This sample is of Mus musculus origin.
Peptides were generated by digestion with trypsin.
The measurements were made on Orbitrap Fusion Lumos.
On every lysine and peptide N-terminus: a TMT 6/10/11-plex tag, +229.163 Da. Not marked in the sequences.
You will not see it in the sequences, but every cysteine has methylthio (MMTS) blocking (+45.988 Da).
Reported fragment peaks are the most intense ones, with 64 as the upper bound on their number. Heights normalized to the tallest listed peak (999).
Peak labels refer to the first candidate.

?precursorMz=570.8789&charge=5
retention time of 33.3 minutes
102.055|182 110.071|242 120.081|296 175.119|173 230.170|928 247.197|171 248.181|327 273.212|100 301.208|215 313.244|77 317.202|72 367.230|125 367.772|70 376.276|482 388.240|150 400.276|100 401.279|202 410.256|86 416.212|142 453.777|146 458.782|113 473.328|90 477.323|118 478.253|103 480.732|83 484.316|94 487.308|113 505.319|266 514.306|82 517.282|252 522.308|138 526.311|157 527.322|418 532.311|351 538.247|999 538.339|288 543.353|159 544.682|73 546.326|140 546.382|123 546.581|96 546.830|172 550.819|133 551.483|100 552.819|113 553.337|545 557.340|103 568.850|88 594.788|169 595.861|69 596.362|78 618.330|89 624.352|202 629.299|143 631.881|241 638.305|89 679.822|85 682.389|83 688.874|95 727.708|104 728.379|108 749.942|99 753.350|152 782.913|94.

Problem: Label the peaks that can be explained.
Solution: 175.12 y(1) +R, 301.21 b(1) +A, 388.24 b(2) +S, 416.21 b(6)^2, 480.73 b(7)^2 +E, 538.25 b(8)^2 +D, 594.79 b(9)^2 +I, 638.31 b(10)^2 +S, 753.35 b(12)^2 +TE, 478.25 y(4)-H3PO4, 453.78 y(6)-H3PO4^2, 522.31 y(7)-H3PO4^2, 550.82 y(8)-H3PO4^2, 624.35 y(9)-H3PO4^2, 688.87 y(10)-H3PO4^2, 782.91 y(12)-H3PO4^2, 629.30 b(10)-H2O^2, 679.82 b(11)-H2O^2, 273.21 a(1), 102.06 E immonium, 110.07 H immonium, 120.08 F immonium, 230.17 whole tag

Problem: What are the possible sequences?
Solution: ASRGDDEDISTEFGHKAPS[Phospho]HR (prob. 0.99)

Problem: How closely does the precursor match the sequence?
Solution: Calculation gives m/z 570.8773, hence an error of +2.9 ppm.

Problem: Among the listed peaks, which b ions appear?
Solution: b1, b2, b6, b7, b8, b9, b10 and b12.

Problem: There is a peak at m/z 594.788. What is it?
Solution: mz=594.788; ion=b(9)^2; description=the first 9 residues (ASRGDDEDI), charge 2+